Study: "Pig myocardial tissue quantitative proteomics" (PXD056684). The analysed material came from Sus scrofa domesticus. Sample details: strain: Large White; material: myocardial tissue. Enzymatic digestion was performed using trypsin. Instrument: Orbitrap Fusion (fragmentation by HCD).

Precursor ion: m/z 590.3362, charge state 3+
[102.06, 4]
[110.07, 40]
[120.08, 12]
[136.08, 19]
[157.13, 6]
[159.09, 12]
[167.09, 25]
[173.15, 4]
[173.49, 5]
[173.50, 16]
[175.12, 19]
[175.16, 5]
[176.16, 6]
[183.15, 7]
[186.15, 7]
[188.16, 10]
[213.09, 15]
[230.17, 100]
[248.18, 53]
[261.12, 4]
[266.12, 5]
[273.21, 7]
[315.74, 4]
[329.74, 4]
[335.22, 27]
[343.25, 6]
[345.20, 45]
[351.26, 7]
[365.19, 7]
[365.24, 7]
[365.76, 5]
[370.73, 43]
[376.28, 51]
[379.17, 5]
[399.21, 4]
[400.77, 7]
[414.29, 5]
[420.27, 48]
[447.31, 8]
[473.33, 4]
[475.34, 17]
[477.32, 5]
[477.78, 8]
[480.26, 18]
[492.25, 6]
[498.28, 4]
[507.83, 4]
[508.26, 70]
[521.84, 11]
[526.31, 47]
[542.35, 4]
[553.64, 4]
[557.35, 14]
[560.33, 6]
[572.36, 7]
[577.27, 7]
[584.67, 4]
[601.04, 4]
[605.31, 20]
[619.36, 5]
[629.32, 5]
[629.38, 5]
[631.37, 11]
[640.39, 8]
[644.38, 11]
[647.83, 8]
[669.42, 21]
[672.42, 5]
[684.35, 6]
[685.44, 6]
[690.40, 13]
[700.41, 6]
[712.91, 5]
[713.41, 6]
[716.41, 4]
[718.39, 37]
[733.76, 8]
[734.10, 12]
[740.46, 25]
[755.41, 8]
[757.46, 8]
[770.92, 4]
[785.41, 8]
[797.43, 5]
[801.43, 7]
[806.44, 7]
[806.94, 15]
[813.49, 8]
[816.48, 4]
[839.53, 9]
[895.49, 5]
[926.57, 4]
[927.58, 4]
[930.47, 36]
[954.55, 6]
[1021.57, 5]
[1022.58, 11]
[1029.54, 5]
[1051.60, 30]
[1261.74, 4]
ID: (tmt)-DYPLPDVAH(cam)VK(tmt)
Confidence in the match: 90%
Mods: a TMT 6/10/11-plex tag on the N-terminus, carbamidomethylation on H9 and a TMT 6/10/11-plex tag on K11; Monoisotopic mass: 1767.9925 Da; Error: -3.2 ppm; Matched intensity: 61%; Neutral mass: 1767.987 Da
Explained peaks: imm. H = 110.07 | imm. Y = 136.08 | internal PD = 213.09 | whole tag = 230.17 | internal YP = 261.12 | internal AH(cam) = 266.12 | y3++ = 335.22 | b1 = 345.20 | internal VAH(cam) = 365.19 | y4++ = 370.73 | y1 = 376.28 | y5++ = 420.27 | y2 = 475.34 | y6++ = 477.78 | a2 = 480.26 | b2 = 508.26 | y7++ = 526.31 | internal PDVAH(cam) = 577.27 | precursor-NH3+++ = 584.67 | b3 = 605.31 | y9++ = 631.37 | b9++ = 647.83 | y3 = 669.42 | a4 = 690.40 | y10++ = 712.91 | y10++ isotope = 713.41 | b4 = 718.39 | y4 = 740.46 | y5 = 839.53 | b6 = 930.47 | y6 = 954.55 | b7 = 1029.54 | y7 = 1051.60 | y9 = 1261.74